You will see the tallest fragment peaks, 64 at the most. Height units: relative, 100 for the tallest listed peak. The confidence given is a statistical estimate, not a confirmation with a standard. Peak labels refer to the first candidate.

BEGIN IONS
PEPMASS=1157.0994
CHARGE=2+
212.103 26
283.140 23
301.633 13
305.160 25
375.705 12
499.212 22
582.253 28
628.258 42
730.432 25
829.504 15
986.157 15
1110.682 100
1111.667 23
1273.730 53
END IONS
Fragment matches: {"730.432": "y6", "829.504": "y7 +V", "1110.682": "y10 +PIA", "1273.730": "y11 +Y", "582.253": "b6", "212.103": "internal-PN", "283.140": "internal-APN", "499.212": "internal-PNATD", "628.258": "internal-PNATDE"}
Matches:
  [+42.0106]-ADAPNATDELYPIAVLIDELK, good, 90%
Bond coverage: 5 of 20; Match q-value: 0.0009; From protein: Protein phosphatase PP2A regulatory subunit A (BJF96_g4544, A0A2J8EHM3); Residues: 2-22; Taxon: Verticillium dahliae; Stretches of unproven order: A1-A6, T7-L10, P12-A14, L16-K21

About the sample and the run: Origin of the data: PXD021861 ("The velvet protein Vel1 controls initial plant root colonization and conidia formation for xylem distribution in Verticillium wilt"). Species: Verticillium dahliae JR2. Conditions of this sample: strain: JR2; material: mycelium; medium: potato dextrose medium; time: 72 h growth; extract: GFP-Trap affinity pull-down. The protease used was trypsin. Instrument of acquisition: Q Exactive HF. Processing: isotope clusters collapsed and converted to charge 1; other peaks left as measured.